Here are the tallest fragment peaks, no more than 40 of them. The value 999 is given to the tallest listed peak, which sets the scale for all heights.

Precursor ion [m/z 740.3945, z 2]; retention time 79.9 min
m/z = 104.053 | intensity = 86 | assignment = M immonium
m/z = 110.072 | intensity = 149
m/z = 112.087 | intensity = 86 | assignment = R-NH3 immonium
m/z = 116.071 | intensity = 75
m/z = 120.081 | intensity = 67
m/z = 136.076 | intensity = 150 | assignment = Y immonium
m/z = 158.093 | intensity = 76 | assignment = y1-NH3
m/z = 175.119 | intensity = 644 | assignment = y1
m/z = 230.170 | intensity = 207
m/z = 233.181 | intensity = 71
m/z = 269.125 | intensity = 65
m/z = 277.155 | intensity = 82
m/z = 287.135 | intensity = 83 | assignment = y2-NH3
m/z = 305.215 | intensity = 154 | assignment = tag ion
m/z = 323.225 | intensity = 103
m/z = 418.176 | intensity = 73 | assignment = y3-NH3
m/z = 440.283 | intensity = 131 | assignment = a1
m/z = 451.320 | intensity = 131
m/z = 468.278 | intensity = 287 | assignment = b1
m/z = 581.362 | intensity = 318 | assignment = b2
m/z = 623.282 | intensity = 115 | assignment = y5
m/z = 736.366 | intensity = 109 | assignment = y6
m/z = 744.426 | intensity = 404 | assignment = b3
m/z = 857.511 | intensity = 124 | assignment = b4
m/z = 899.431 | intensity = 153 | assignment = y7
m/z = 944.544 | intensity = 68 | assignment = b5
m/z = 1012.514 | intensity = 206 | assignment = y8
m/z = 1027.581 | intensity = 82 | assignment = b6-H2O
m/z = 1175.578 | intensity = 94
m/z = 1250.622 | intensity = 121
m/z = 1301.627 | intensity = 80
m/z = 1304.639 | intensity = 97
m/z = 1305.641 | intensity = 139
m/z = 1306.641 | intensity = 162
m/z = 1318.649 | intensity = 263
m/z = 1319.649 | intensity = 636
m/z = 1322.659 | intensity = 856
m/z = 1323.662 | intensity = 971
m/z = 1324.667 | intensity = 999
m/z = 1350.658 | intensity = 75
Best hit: (tmtpro)-YLYLSTMER (prob. 99%)
Chemical formula: C61[13C]7H107N13[15N]2O19S | Calculated mass: 1478.7764 Da | Intensity explained: 38% | Protein match: Cleavage and polyadenylation specificity factor subunit 1 (CPSF1, Q10570) | Position in protein: 1407-1415 | Species: Homo sapiens | Neutral mass: 1478.774 Da | Stretches of unproven order: T6-E8

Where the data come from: The sample: organism: Homo sapiens; influenza A virus; strain: A549; material: cells; fraction: F14. The digest was prepared with trypsin. Frag. method: HCD.